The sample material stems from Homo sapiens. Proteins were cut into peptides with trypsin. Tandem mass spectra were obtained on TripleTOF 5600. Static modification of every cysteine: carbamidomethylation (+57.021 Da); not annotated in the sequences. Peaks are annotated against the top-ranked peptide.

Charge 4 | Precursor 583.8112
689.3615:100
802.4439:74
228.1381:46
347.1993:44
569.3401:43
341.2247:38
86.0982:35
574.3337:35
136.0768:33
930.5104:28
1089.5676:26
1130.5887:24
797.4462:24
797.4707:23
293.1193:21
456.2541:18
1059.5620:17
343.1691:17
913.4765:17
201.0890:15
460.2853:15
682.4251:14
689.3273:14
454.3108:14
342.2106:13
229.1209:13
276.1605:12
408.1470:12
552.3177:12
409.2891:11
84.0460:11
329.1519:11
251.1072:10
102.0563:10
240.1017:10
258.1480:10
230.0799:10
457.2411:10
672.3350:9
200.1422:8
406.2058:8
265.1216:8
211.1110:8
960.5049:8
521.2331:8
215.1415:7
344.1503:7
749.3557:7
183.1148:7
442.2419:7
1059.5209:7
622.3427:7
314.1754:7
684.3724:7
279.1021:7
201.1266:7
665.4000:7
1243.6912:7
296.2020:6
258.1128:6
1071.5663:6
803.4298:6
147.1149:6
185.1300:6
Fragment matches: 689.3615 = y6, 802.4439 = y7, 228.1381 = b2, 347.1993 = y3, 569.3401 = b5, 341.2247 = b3, 86.0982 = L/I immonium, 574.3337 = y5, 136.0768 = Y immonium, 930.5104 = y8, 1089.5676 = b9, 1130.5887 = y10, 293.1193 = int. YE, 456.2541 = int. NLLD, 343.1691 = int. LDN, 913.4765 = y8-NH3, 201.0890 = int. AE, 460.2853 = y4, 682.4251 = b6, 454.3108 = b4, 342.2106 = int. LLD, 229.1209 = int. LD, 276.1605 = y2, 408.1470 = int. DYE, 552.3177 = b5-NH3, 84.0460 = E-H2O immonium, 329.1519 = int. AEQ, 251.1072 = int. DY-CO, 102.0563 = E immonium, 240.1017 = int. EQ-H2O, 258.1480 = y2-H2O, 230.0799 = int. DN, 457.2411 = y8-NH3++, 672.3350 = y6-NH3, 200.1422 = a2, 406.2058 = int. YEL, 265.1216 = int. YE-CO, 211.1110 = b2-NH3, 521.2331 = int. LDYE, 344.1503 = int. DLD, 622.3427 = y11++, 314.1754 = int. ELA, 279.1021 = int. DY, 201.1266 = int. LD-CO, 665.4000 = b6-NH3, 258.1128 = int. EQ, 147.1149 = y1, 185.1300 = int. LA
Sequences that fit: {"LNLLDLDYELAEQLDNIAEK": 0.99}
PTMs: none
Monoisotopic mass: 2331.1846 Da
Mass error: +13.3 ppm
Explained intensity: 85%
Bond coverage: 15 of 19
Protein: Collagen alpha-3(VI) chain (COL6A3, P12111)